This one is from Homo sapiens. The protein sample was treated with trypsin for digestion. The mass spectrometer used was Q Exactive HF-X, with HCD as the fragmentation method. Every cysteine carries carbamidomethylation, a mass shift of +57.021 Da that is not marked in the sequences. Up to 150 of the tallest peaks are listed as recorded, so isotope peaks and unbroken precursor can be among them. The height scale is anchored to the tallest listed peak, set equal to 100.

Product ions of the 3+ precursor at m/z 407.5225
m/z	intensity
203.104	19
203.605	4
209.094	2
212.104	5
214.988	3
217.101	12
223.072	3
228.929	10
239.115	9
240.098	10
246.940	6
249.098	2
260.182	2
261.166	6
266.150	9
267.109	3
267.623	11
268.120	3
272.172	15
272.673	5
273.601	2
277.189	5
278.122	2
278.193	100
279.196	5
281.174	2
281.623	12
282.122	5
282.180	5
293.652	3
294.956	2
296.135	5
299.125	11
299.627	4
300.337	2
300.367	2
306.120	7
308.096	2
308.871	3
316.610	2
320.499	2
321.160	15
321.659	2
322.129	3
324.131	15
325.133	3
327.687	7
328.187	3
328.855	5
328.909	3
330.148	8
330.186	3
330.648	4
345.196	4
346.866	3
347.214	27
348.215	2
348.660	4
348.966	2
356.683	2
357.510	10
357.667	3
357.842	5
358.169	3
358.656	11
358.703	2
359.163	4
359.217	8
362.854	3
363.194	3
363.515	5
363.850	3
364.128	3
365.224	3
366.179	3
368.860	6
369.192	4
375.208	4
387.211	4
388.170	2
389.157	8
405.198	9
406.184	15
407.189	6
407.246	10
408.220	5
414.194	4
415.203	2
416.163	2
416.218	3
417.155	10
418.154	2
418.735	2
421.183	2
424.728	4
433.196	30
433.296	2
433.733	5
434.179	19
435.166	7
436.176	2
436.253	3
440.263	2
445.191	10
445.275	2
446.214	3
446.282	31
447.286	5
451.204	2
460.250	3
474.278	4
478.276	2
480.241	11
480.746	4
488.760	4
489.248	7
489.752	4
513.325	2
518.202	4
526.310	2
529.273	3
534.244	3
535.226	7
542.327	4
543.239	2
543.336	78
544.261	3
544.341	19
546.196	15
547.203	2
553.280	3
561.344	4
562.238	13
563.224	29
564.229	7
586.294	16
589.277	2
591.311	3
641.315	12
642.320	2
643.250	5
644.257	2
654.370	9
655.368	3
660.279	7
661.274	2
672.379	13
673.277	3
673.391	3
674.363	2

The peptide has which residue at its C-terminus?
Arginine, written R.

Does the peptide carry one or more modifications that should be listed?
Yes, this peptide carries phosphorylation on S8 and a heavy SILAC label on R10.

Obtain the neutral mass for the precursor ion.
The expression (m/z − 1.00728) × 3 evaluates to 1219.546 Da.

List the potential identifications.
QQGHEPVS[Phospho]PR[Label:13C(6)] - very strong, 99%

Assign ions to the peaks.
217.101 → b4-H2O++
239.115 → b2-H2O
240.098 → b2-NH3
249.098 → HE-H2O internal
260.182 → y2-H2O
261.166 → y2-NH3
267.109 → HE internal
272.172 → y5-H3PO4++
272.673 → y5-H3PO4++ iso1
278.193 → y2
279.196 → y2 iso1
281.623 → b5-H2O++
282.122 → b5-H2O++ iso1
296.135 → b3-H2O
306.120 → GHE-H2O internal
321.160 → y5++
321.659 → y5++ iso1
324.131 → GHE internal
325.133 → GHE internal iso1
330.148 → b6-H2O++
330.648 → b6-H2O++ iso1
347.214 → y3-H3PO4
348.215 → y3-H3PO4 iso1
364.128 → PVS[Phospho] internal
421.183 → GHEP internal
433.196 → b4-H2O
433.733 → y8-H3PO4++
434.179 → b4-NH3
445.191 → y3
446.282 → y4-H3PO4
447.286 → y4-H3PO4 iso1
451.204 → b4
543.336 → y5-H3PO4
544.261 → y4
544.341 → y5-H3PO4 iso1
562.238 → b5-H2O
563.224 → b5-NH3
564.229 → b5-NH3 iso1
641.315 → y5
642.320 → y5 iso1
660.279 → b6-NH3
672.379 → y6-H3PO4